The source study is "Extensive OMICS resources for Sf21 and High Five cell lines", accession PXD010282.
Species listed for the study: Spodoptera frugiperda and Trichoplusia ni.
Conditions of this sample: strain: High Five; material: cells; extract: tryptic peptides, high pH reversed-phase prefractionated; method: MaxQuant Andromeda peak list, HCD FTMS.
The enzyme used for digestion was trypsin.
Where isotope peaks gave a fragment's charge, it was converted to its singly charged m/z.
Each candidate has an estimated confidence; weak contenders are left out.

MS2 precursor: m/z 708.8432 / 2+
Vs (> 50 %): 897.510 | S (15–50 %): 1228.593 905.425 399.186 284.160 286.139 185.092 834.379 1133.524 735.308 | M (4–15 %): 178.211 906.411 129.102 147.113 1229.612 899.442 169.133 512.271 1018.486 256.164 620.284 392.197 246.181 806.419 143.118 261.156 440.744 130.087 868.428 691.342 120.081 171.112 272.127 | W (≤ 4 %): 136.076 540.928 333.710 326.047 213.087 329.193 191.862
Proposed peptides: {"(ac)-AAVDIAVDNNMNK": "99%"}
Modifications: acetylation on the N-terminus | Chemical formula: C58H97N17O22S | Monoisotopic mass: 1415.6715 Da | Cleavages seen: 10 of 12 | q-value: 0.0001 | Protein: Very long-chain fatty acid transport protein (LOC113501233, A0A7E5WBP1) | Measured neutral mass: 1415.672 Da | Residues whose order the peaks leave open: A1-A2
Assignments:
147.113 y1
261.156 y2
392.197 y3
620.284 y5
735.308 y6
834.379 y7
905.425 y8
1018.486 y9
1133.524 y10
185.092 b2
284.160 b3
399.186 b4
512.271 b5
129.102 y1-H2O
130.087 y1-NH3
256.164 a3
143.118 internal-AV-CO
171.112 internal-AV
286.139 internal-AVD